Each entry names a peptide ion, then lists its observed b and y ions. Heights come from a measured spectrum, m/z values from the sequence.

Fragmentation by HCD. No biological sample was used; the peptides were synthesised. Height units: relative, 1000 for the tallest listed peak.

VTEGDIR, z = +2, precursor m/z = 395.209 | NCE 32
175.119 = 350 y1, 201.123 = 200 b2, 288.203 = 850 y2, 387.187 = 40 b4, 403.230 = 50 y3, 460.251 = 680 y4, 589.294 = 1000 y5, 690.342 = 930 y6

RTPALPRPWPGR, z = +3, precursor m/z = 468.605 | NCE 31
175.119 = 520 y1, 178.108 = 20 b3^2, 232.140 = 30 y2, 258.156 = 60 b2, 306.666 = 100 y5^2, 329.193 = 240 y3, 396.746 = 560 b7^2, 426.246 = 460 b4
433.243 = 110 y7^2, 445.272 = 20 b8^2, 489.785 = 70 y8^2, 515.273 = 80 y4, 525.304 = 120 y9^2, 538.312 = 390 b9^2, 539.330 = 560 b5, 573.830 = 800 y10^2
612.325 = 1000 y5, 615.349 = 560 b11^2, 624.354 = 670 y11^2, 636.383 = 30 b6

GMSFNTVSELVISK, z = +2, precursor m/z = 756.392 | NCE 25
147.113 = 90 y1, 189.069 = 170 b2, 234.145 = 450 y2, 276.101 = 240 b3, 347.229 = 420 y3, 423.170 = 40 b4, 446.297 = 190 y4, 537.213 = 50 b5
545.311 = 30 y10^2, 559.381 = 100 y5, 618.845 = 50 y11^2, 638.260 = 70 b6, 662.361 = 70 y12^2, 688.424 = 110 y6, 737.329 = 70 b7, 775.456 = 1000 y7
874.524 = 510 y8, 975.572 = 550 y9, 1066.487 = 20 b10, 1089.615 = 790 y10, 1165.556 = 50 b11, 1236.683 = 200 y11, 1278.640 = 40 b12, 1323.715 = 250 y12

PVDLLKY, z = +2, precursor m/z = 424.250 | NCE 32
182.081 = 340 y1, 197.128 = 220 b2, 310.176 = 570 y2, 312.155 = 1000 b3, 423.260 = 120 y3, 425.239 = 610 b4, 536.344 = 50 y4, 538.324 = 40 b5
651.371 = 240 y5, 750.440 = 140 y6

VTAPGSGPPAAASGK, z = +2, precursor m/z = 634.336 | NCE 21
201.123 = 20 b2, 272.160 = 20 b3, 291.166 = 10 y3, 498.759 = 1000 y12^2, 513.267 = 20 b6, 534.278 = 380 y13^2, 570.288 = 20 b7, 584.801 = 20 y14^2
698.383 = 50 y8, 755.405 = 40 y9, 842.437 = 10 y10, 899.458 = 20 y11, 996.511 = 120 y12, 1067.548 = 20 y13

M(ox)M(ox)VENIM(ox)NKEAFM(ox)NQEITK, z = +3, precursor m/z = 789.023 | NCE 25
147.113 = 100 y1, 248.160 = 300 y2, 295.078 = 633 b2, 361.245 = 100 y3, 394.146 = 233 b3, 490.287 = 67 y4, 513.750 = 100 y8^2, 523.189 = 133 b4
634.770 = 133 b10^2, 637.232 = 100 b5, 670.288 = 133 b11^2, 677.837 = 100 y11^2, 732.389 = 133 y6, 734.859 = 133 y12^2, 750.316 = 133 b6, 808.376 = 333 y13^2
864.918 = 167 y14^2, 879.424 = 200 y7, 897.352 = 33 b7, 921.940 = 400 y15^2, 986.461 = 933 y16^2, 1002.912 = 67 b16^2, 1026.492 = 200 y8, 1035.995 = 1000 y17^2
1059.454 = 33 b17^2, 1097.530 = 233 y9, 1109.513 = 67 y18^2, 1226.572 = 200 y10, 1354.667 = 33 y11

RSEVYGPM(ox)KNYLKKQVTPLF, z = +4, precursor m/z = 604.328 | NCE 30
166.086 = 1000 y1, 279.170 = 50 y2, 318.161 = 30 b5^2, 346.672 = 40 b6^2, 373.183 = 120 b3, 376.223 = 180 y3, 395.198 = 20 b7^2, 468.716 = 10 b8^2
472.251 = 360 b4, 477.271 = 30 y4, 532.763 = 20 b9^2, 589.785 = 110 b10^2, 613.658 = 20 b15^3, 635.315 = 130 b5, 646.680 = 90 b16^3, 648.354 = 10 y16^3
671.316 = 150 b11^2, 680.363 = 510 b17^3, 681.376 = 160 y17^3, 692.336 = 180 b6, 704.398 = 20 y6, 712.714 = 90 b18^3, 727.858 = 30 b12^2, 750.409 = 490 b19^3
791.906 = 20 b13^2, 855.953 = 10 b14^2, 861.984 = 10 y14^2, 890.495 = 20 y15^2, 936.424 = 40 b8, 969.517 = 20 b16^2, 1020.041 = 20 b17^2

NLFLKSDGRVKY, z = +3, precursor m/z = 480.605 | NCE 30
182.081 = 110 y1, 228.134 = 200 b2, 310.176 = 20 y2, 311.687 = 410 y5^2, 375.203 = 120 b3, 409.245 = 10 y3, 412.717 = 70 y7^2, 476.764 = 370 y8^2
533.306 = 310 y9^2, 606.840 = 1000 y10^2, 622.367 = 90 y5, 629.867 = 40 b11^2, 663.382 = 160 y11^2, 737.394 = 70 y6, 818.441 = 40 b7, 824.426 = 330 y7
952.521 = 130 y8

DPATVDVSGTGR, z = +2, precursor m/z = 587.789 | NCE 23
175.119 = 10 y1, 213.087 = 230 b2, 232.140 = 20 y2, 284.124 = 480 b3, 333.188 = 30 y3, 385.172 = 520 b4, 390.210 = 180 y4, 477.242 = 390 y5
481.749 = 40 y10^2, 484.240 = 110 b5, 530.275 = 150 y11^2, 576.310 = 230 y6, 599.267 = 160 b6, 691.337 = 1000 y7, 698.336 = 160 b7, 785.368 = 80 b8
790.405 = 910 y8, 891.453 = 680 y9, 962.490 = 230 y10

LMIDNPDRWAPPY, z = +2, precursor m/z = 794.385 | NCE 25
245.132 = 40 b2, 279.134 = 100 y2, 376.187 = 1000 y3, 447.224 = 20 y4, 473.243 = 10 b4, 571.277 = 10 b9^2, 606.795 = 50 b10^2, 655.322 = 70 b11^2
703.848 = 10 b12^2, 955.467 = 10 b8, 1001.484 = 50 y8, 1115.527 = 20 y9, 1141.546 = 20 b9, 1212.583 = 630 b10, 1230.554 = 30 y10, 1343.638 = 10 y11